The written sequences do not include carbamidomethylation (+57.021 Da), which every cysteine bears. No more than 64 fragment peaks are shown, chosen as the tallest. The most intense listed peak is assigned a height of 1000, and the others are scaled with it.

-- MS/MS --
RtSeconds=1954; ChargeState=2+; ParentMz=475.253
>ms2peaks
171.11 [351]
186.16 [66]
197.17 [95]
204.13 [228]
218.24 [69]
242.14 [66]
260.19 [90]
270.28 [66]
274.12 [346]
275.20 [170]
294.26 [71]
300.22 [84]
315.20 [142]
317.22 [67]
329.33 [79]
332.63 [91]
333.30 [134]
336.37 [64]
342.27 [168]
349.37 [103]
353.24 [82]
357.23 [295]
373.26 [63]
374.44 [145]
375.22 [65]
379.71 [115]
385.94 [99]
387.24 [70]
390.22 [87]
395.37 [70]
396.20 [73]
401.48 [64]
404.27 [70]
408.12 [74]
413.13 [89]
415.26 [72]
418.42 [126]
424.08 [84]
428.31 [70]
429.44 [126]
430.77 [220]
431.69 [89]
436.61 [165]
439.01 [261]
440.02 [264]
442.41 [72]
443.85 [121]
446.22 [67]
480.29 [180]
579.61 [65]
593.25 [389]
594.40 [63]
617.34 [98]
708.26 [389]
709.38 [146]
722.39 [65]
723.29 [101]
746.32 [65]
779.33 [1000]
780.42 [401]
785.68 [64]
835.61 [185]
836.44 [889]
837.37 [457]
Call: IGADLFQ(deam)GK
Probability correct: 0.99
Modified residues: deamidation on Q7
Molecular formula: C43H68N10O14
Calculated monoisotopic mass: 948.4916 Da
Matched intensity: 53%
From protein: Tim44-like domain-containing protein (MXAN_3756, Q1D5Y5)
Residues: 267-275
Observed mass: 948.491 Da
Order not fixed by the main ion series: G8-K9
Assigned peaks: 171.11 b2 | 186.16 y2-H2O | 204.13 y2 | 242.14 b3 | 315.20 y3-H2O | 333.30 y3 | 357.23 b4 | 390.22 y7++ | 480.29 y4 | 593.25 y5 | 594.40 y5 M+1 | 617.34 b6 | 708.26 y6 | 709.38 y6 M+1 | 746.32 b7 | 779.33 y7 | 780.42 y7 M+1 | 836.44 y8 | 837.37 y8 M+1

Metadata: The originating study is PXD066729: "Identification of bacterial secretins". The sample: organism: Microcoleus autumnalis (Phormidium autumnale); material: cell envelope. Digested with trypsin. Run on LTQ Orbitrap Elite, fragmented with CID. Fragment m/z values are accurate only to about 0.5.